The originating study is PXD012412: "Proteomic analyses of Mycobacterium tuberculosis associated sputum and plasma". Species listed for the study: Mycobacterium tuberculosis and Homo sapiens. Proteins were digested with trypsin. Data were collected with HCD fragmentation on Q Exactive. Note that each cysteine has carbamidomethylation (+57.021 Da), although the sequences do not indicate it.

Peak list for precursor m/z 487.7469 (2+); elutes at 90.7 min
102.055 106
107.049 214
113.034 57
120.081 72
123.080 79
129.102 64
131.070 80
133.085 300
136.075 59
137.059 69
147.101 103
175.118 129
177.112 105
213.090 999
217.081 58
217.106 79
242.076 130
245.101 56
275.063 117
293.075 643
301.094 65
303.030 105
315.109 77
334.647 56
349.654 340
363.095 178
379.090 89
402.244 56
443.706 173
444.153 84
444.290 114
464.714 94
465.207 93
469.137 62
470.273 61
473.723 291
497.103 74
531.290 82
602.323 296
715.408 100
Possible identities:
1. [+43.0058]-SEIAELNR: 40%
Neutral mass: 973.479 Da
Annotation:
102.055 106 imm. E
107.049 214 ?
113.034 57 ?
120.081 72 ?
123.080 79 ?
129.102 64 ?
131.070 80 ?
133.085 300 ?
136.075 59 ?
137.059 69 ?
147.101 103 ?
175.118 129 y1
177.112 105 ?
213.090 999 ?
217.081 58 ?
217.106 79 ?
242.076 130 b2-18
245.101 56 ?
275.063 117 ?
293.075 643 ?
301.094 65 ?
303.030 105 ?
315.109 77 ?
334.647 56 ?
349.654 340 ?
363.095 178 ?
379.090 89 ?
402.244 56 y3
443.706 173 ?
444.153 84 ?
444.290 114 ?
464.714 94 ?
465.207 93 ?
469.137 62 ?
470.273 61 ?
473.723 291 ?
497.103 74 ?
531.290 82 y4
602.323 296 y5
715.408 100 y6